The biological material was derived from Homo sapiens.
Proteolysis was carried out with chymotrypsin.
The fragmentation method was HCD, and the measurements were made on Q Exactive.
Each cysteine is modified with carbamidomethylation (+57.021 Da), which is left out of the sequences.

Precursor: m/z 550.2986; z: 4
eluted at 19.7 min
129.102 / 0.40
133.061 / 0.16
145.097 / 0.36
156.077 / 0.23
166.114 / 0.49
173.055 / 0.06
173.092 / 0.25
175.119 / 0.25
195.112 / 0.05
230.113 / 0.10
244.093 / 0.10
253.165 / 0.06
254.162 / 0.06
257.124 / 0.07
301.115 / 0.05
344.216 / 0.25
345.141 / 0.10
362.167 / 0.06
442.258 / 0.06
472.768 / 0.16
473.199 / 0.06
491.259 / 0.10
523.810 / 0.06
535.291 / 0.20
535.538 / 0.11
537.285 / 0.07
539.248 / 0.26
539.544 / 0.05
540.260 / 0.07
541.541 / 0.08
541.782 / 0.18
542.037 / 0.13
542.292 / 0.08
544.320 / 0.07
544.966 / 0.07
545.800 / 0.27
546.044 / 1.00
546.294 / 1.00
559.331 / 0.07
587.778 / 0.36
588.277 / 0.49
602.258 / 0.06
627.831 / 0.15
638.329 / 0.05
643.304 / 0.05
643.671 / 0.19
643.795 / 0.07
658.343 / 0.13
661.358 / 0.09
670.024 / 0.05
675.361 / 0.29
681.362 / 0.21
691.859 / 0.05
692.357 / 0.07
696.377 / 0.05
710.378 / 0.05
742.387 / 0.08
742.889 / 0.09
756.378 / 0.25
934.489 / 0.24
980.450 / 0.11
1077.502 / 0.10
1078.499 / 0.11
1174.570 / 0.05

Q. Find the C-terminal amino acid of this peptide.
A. Arginine (R).

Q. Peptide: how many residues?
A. Its length is 17 residues.

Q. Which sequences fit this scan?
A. LRSLQERNQEQEKVERR
Estimated confidence: near certain

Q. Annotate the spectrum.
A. y2++ = 166.11 | y1 = 175.12 | b2-NH3 = 253.17 | y5++ = 344.22 | b7++ = 442.26 | y7++ = 472.77 | y11+++ = 491.26 | y8++ = 537.29 | p-H2O++++ = 545.80 | p-NH3++++ = 546.04 | p-NH3++++ isotope = 546.29 | y4 = 559.33 | b10++ = 627.83 | y15+++ = 643.67 | y10++ = 658.34 | b16+++ = 675.36 | b11++ = 691.86 | b11++ isotope = 692.36 | b6-NH3 = 710.38 | b12++ = 756.38 | b15++ = 934.49

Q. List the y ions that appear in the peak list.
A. y1, y2, y4, y5, y7, y8, y10, y11 and y15.

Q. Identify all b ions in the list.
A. b7, b10, b11, b12, b15 and b16.

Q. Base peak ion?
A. m/z 546.044, ion p-NH3++++, the whole peptide after loss of ammonia.

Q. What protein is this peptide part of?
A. Eukaryotic translation initiation factor 3 subunit C-like protein (EIF3CL, B5ME19), residues 653 to 669 (not unique: other genes encoding it, 1).